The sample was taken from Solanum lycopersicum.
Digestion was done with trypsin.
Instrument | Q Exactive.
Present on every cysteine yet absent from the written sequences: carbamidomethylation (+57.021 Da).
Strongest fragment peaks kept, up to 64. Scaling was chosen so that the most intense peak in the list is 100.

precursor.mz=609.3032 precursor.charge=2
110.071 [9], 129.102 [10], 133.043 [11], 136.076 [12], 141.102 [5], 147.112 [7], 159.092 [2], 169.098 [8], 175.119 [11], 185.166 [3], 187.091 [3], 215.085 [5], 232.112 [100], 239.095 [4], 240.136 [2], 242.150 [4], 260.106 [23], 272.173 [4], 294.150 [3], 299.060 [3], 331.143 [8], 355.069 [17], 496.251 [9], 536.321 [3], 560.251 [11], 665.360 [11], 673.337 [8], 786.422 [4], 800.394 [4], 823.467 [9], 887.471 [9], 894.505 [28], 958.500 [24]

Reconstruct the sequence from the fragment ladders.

Converting the precursor at m/z 609.3032 (2+) to neutral mass gives 1216.592 Da.

y series, C-terminal residue first, counted from water plus a proton (19.018):
y1 147.112: +128.094 = K
y2 294.150: +147.038 = M(+15.99)
y4 560.251: +266.101 = a gap that may be E + H (this step gives no order)
y5 673.337: +113.086 = L/I
y6 786.422: +113.085 = L/I
y7 887.471: +101.049 = T
y8 958.500: +71.029 = A
The gap from the last y ion to the whole peptide (MH+) is 259.10, which corresponds to a gap that may be C(+57.02) + V, or M + Q (this step gives no order)

Beginning at a proton (1.007), read the b ions from the N-terminus:
b2 260.106: +259.099 = a gap that may be C(+57.02) + V, or M + Q (this step gives no order)
b3 331.143: +71.037 = A

Together the steps give <259.099>ATLL<266.101>M[Oxidation]K, with each open stretch written as its mass. L stands for leucine or isoleucine, which have the same mass.

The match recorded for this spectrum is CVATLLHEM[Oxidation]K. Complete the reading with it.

Gap 259.099 -> C[Carbamidomethyl]V (259.099)
Gap 266.101 -> HE (266.102)
Peptide mass: 1216.594 Da (calculated).

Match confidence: 0.99
What each peak is: 110.071 is immonium H; 129.102 is y1-H2O; 133.043 is a1; 147.112 is y1; 232.112 is a2; 260.106 is b2; 294.150 is y2; 331.143 is b3; 496.251 is y4-CH4SO; 560.251 is y4; 673.337 is y5; 786.422 is y6; 823.467 is y7-CH4SO; 887.471 is y7; 894.505 is y8-CH4SO; 958.500 is y8